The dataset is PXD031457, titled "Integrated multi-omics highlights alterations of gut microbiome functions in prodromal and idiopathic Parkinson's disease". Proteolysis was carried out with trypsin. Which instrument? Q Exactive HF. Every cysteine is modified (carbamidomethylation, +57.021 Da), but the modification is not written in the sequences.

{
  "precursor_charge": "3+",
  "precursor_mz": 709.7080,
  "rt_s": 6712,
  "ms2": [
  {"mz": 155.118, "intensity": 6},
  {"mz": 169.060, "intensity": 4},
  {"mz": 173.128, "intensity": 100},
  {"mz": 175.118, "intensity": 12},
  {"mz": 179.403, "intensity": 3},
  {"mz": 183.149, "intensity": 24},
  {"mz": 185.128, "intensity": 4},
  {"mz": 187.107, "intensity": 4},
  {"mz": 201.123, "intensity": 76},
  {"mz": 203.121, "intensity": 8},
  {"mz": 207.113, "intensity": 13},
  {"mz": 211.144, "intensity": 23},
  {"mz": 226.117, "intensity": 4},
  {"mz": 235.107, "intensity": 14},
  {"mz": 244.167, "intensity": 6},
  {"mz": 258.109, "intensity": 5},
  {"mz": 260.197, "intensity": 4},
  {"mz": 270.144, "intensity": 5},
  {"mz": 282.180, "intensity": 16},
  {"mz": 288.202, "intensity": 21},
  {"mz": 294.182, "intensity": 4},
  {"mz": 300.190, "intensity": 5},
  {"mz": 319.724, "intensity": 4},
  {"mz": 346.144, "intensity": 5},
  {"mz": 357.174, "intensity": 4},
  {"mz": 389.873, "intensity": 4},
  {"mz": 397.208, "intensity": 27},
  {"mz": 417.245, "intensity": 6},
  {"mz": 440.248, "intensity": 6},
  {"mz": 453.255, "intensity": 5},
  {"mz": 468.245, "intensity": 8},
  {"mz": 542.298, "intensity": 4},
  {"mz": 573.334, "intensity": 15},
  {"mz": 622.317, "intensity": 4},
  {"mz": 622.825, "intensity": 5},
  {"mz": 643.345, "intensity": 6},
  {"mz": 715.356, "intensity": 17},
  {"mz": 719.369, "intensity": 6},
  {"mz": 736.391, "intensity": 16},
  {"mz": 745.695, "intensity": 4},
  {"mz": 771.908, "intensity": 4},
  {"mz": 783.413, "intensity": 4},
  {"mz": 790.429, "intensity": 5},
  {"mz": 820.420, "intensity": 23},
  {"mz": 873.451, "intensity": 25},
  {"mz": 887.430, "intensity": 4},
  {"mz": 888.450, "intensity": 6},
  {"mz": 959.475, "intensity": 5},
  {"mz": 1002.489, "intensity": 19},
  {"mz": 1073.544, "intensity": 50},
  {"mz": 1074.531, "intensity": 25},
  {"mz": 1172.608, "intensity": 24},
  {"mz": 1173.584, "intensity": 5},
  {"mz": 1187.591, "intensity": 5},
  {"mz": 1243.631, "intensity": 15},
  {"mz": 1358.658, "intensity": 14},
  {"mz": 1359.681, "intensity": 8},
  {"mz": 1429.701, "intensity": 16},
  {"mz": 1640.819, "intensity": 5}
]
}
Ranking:
#1 SIVSTPLADAVAEHYGVELR [99%]
Modified residues: none | Chemical formula: C94H151N25O31 | Bond coverage: 16 of 19 | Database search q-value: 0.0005 | Neutral mass: 2126.102 Da
Peak labels: 173.128 is a2 | 175.118 is y1 | 183.149 is internal PL-CO | 185.128 is internal LA | 187.107 is internal VS | 201.123 is b2 | 211.144 is internal PL | 258.109 is internal ADA | 282.180 is b3-H2O | 288.202 is y2 | 300.190 is b3 | 357.174 is internal ADAV | 397.208 is internal PLAD | 417.245 is y3 | 468.245 is internal PLADA | 573.334 is y5 | 622.317 is y11++ | 622.825 is y11++ iso1 | 715.356 is y13++ | 719.369 is y6-NH3 | 736.391 is y6 | 771.908 is y14++ | 820.420 is y15++ | 873.451 is y7 | 1002.489 is y8 | 1073.544 is y9 | 1074.531 is y9 iso1 | 1172.608 is y10 | 1243.631 is y11 | 1358.658 is y12 | 1359.681 is y12 iso1 | 1429.701 is y13